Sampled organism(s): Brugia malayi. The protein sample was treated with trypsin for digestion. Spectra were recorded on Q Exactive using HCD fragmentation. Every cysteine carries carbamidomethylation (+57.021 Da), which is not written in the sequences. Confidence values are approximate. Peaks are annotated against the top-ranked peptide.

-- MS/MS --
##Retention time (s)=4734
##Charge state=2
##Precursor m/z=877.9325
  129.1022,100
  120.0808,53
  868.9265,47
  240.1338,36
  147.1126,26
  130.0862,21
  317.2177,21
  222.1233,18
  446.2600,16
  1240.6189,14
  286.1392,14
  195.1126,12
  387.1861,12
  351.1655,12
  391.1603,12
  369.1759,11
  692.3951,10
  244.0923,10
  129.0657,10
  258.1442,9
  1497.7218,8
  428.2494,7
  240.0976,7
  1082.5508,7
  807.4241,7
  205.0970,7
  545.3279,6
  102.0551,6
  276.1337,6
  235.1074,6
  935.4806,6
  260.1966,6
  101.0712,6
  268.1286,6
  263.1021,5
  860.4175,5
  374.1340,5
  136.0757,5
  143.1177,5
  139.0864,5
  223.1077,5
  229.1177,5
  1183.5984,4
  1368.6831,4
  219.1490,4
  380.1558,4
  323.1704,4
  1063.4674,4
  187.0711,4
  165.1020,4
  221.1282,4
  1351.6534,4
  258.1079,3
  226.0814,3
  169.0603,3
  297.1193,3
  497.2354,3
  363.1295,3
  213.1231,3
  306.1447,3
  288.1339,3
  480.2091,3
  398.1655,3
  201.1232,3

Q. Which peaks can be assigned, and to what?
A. 147.1126 is y1 +K; 260.1966 is y2 +L; 317.2177 is y3 +G; 446.2600 is y4 +E; 545.3279 is y5 +V; 692.3951 is y6 +F; 807.4241 is y7 +D; 935.4806 is y8 +Q; 1082.5508 is y9 +F; 1183.5984 is y10 +T; 1240.6189 is y11 +G; 1368.6831 is y12 +Q; 1497.7218 is y13 +E; 258.1442 is b2 +EK; 387.1861 is b3 +E; 1063.4674 is b9; 129.1022 is y1-18; 130.0862 is y1-17; 428.2494 is y4-18; 1351.6534 is y12-17; 240.1338 is b2-18; 369.1759 is b3-18; 497.2354 is b4-18; 102.0551 is a1; 868.9265 is p-18^2; 169.0603 is int(EG-18); 187.0711 is int(EG); 201.1232 is int(VE-28); 229.1177 is int(VE); 235.1074 is int(DF-28); 240.0976 is int(EQ-18); 244.0923 is int(QD); 258.1079 is int(EQ); 263.1021 is int(DF); 268.1286 is int(VEG-18); 276.1337 is int(FQ); 286.1392 is int(VEG); 288.1339 is int(GTF-18); 306.1447 is int(GTF); 391.1603 is int(FQD); 101.0712 is imm(Q); 120.0808 is imm(F)

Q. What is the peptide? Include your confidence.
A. EKEQGTFQDFVEGLK 0.99